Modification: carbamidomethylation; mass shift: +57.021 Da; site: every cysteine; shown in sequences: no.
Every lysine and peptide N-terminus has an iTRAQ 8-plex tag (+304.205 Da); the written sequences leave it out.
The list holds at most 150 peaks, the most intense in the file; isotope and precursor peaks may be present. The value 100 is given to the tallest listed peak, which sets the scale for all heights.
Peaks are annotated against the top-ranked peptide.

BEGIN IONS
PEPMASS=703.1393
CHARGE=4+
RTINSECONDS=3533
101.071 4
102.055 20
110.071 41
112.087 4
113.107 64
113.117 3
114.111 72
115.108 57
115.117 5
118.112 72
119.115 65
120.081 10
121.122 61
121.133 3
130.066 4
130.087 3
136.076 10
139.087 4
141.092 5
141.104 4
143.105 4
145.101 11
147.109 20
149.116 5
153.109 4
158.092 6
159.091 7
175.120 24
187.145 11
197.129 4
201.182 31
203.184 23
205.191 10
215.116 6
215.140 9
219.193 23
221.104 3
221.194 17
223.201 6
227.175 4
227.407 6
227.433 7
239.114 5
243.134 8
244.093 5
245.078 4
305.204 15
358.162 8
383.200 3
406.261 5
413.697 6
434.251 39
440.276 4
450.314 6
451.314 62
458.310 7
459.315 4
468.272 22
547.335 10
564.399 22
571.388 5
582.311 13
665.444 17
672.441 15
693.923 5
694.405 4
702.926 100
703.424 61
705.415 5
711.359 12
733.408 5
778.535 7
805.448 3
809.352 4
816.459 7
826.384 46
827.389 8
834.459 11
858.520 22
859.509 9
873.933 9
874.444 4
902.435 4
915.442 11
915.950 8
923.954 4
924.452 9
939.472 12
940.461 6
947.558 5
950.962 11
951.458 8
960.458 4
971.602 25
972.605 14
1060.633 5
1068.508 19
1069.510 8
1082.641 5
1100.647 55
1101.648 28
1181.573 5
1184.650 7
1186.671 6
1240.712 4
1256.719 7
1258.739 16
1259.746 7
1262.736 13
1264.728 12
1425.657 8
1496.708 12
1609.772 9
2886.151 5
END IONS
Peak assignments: 451.31 y1; 564.40 y2; 665.44 y3; 778.54 y4; 468.27 b1; 582.31 b2; 711.36 b3; 826.38 b4; 939.47 b5; 1068.51 b6; 1181.57 b7; 1425.66 b9; 1496.71 b10; 1609.77 b11; 873.93 b12++; 924.45 b13++; 809.35 b4-NH3; 915.44 b13-H2O++; 950.96 b14-H2O++; 440.28 a1; 358.16 EDL internal; 102.06 immonium E; 110.07 immonium H; 136.08 immonium Y; 113.11 tag reporter; 113.12 tag reporter; 114.11 tag reporter; 115.11 tag reporter; 115.12 tag reporter; 118.11 tag reporter; 119.12 tag reporter; 121.12 tag reporter; 827.39 b4 M+1; 915.95 b13-H2O++ M+1; 951.46 b14-H2O++ M+1; 1069.51 b6 M+1
Best hit: YNEDLELEDAIHTAILTLK (secure, 99%)
Mods: only the fixed ones | Elemental formula: C112[13C]14H205N29[15N]2O40 | Theoretical neutral mass: 2808.5370 Da | Explained intensity: 48% | Bonds covered: 16 of 18 | Species: Capra hircus | Observed mass: 2808.528 Da | Order not shown by the fragments: E8-D9, A14-I15

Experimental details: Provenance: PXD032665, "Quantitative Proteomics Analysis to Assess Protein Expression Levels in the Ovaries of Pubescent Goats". The material is from Capra hircus. Experimental condition: strain: Anhui white goat; material: ovary; itraq mix: prepubertal and pubertal ovaries. Digestion was done with trypsin. Measured on Q Exactive HF.